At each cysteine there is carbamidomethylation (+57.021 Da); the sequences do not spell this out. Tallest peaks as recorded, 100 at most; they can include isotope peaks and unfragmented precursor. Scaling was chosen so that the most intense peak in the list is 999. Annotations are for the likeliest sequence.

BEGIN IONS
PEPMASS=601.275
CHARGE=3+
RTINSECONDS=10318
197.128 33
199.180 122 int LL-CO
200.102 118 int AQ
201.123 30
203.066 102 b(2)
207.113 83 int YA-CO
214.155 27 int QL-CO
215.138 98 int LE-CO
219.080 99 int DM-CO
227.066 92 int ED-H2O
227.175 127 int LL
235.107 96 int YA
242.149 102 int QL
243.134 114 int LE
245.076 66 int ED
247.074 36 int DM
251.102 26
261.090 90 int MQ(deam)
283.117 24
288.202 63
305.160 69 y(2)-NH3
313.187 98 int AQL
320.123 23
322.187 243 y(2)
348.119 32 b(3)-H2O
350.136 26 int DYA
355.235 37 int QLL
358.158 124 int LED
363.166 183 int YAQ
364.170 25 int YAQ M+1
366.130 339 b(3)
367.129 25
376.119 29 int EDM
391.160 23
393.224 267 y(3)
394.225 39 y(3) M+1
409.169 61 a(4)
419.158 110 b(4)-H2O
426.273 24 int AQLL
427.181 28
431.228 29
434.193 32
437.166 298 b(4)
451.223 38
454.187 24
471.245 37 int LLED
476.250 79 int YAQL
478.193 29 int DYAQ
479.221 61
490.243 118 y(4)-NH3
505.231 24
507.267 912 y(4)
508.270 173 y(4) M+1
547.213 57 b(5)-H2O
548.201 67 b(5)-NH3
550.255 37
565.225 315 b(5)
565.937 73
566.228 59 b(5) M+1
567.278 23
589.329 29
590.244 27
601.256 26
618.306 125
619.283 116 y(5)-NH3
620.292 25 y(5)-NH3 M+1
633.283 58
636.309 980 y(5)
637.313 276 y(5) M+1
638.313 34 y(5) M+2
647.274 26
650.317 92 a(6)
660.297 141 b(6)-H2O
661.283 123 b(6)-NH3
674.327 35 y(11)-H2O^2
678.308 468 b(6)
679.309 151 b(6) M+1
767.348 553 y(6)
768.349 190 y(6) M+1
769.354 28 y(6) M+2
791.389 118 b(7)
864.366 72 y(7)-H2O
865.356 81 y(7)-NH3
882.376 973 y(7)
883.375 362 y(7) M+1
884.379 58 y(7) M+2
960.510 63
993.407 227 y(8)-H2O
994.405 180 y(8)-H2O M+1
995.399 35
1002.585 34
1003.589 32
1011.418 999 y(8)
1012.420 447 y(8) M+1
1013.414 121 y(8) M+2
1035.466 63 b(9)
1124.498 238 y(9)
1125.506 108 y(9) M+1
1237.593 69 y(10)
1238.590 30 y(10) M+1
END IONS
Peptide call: SDYAQLLEDMQ(deam)NAFR (prob. 0.99)
Modifications: deamidation on Q11
Formula: C77H116N20O28S

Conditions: Sample from Homo sapiens. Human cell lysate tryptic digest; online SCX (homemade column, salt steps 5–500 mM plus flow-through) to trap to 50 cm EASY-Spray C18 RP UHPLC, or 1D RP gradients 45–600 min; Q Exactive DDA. Sample conditions: run type: fraction series; material: cell lysate tryptic digest; method: 2D SCX-RP UHPLC-MS/MS, long gradients; fraction: SCX 20 mM salt step. Protein cleavage by trypsin. The data were collected using HCD fragmentation.